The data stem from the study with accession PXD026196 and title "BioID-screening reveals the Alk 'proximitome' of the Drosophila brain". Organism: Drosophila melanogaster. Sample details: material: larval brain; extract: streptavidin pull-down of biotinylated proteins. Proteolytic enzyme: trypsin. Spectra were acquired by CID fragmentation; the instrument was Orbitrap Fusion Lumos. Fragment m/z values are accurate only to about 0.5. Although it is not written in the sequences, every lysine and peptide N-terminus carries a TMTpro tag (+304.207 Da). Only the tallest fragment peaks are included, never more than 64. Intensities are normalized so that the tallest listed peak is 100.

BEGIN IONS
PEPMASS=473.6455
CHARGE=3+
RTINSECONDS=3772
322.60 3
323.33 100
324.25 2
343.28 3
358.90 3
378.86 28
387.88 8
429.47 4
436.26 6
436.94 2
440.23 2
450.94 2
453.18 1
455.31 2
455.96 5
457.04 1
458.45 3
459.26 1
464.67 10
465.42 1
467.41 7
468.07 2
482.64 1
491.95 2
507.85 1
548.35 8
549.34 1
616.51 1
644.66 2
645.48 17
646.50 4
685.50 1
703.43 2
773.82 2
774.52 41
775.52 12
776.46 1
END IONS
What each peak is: y3++ (323.33), b4-H2O++ (343.28), y4++ (358.90), b5-H2O++ (378.86), b5++ (387.88), b6++ (436.26), y2+ (548.35), y2+ isotope (549.34), y3+ (645.48), y3+ isotope (646.50), b5+ (774.52), b5+ isotope (775.52)
Interpretation: VVISAPPK, probability 99%
Chemical formula: C54[13C]14H117N11[15N]4O16
Calculated monoisotopic mass: 1417.9154 Da
Cleavages seen: 3 of 7
From protein: SD06668p (Dmel\CG6695, Q9VC54)
Protein positions: 947-954
Measured neutral mass: 1417.915 Da
Residues the ladder does not order: V1-S4, P7-K8